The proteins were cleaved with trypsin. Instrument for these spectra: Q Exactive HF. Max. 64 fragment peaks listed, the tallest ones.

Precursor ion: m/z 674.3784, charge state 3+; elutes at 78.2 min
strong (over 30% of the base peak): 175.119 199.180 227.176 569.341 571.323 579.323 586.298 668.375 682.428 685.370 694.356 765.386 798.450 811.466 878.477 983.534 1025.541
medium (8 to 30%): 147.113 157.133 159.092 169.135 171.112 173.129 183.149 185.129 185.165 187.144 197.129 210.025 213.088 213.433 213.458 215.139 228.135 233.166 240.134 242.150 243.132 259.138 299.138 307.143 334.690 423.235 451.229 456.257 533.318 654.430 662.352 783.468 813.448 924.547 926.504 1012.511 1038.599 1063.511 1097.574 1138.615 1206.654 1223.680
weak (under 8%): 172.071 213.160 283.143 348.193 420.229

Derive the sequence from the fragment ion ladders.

Given a precursor m/z of 674.3784 and a charge of 3+, the neutral mass equals 2020.113 Da.

Reading the y ions from the C-terminus, with water plus a proton (19.018) as the start:
y1 175.119: +156.101 = R
y3 423.235: +248.116 = tentatively F + T, order unknown
y4 586.298: +163.063 = Y
y5 685.370: +99.072 = V
y6 798.450: +113.080 = L/I
y7 926.504: +128.054 = Q
y8 983.534: +57.030 = G
y9 1097.574: +114.040 = N
Step from the last y ion to MH+: 923.55 = a gap of unknown composition

The b series goes from the N-terminus, and its starting value is a proton (1.007):
b 456.257: +455.250 = a gap of unknown composition
b 569.341: +113.084 = L/I
b 682.428: +113.087 = L/I
b 811.466: +129.038 = E
b 924.547: +113.081 = L/I
b 1038.599: +114.052 = N
b 1223.680: +185.081 = tentatively A + N, or G + Q, order unknown

These steps get as far as <gap 455.250>LLELNGQLVY<gap 248.116>R, leaving the gaps open. Each L may be isoleucine.

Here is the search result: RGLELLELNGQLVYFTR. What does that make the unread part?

RGLE weighs 455.249, for the gap of 455.250.
FT weighs 248.116, for the gap of 248.116.
Whole peptide: calculated 2020.111 Da, measured 2020.113.

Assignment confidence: 0.99
Assigned peaks: 175.12 (y1), 423.24 (y3), 586.30 (y4), 685.37 (y5), 798.45 (y6), 926.50 (y7), 983.53 (y8), 1097.57 (y9), 456.26 (b4), 569.34 (b5), 682.43 (b6), 811.47 (b7), 924.55 (b8), 1038.60 (b9), 1223.68 (b11), 259.14 (y2-NH3), 1206.65 (b11-NH3), 654.43 (a6), 783.47 (a7), 668.38 (parent-H2O+++), 171.11 (GL internal), 172.07 (NG internal), 185.17 (LV-CO internal), 199.18 (LL-CO internal), 213.16 (LV internal), 215.14 (LE-CO internal), 227.18 (LL internal), 228.14 (LN internal), 242.15 (QL internal), 243.13 (LE internal)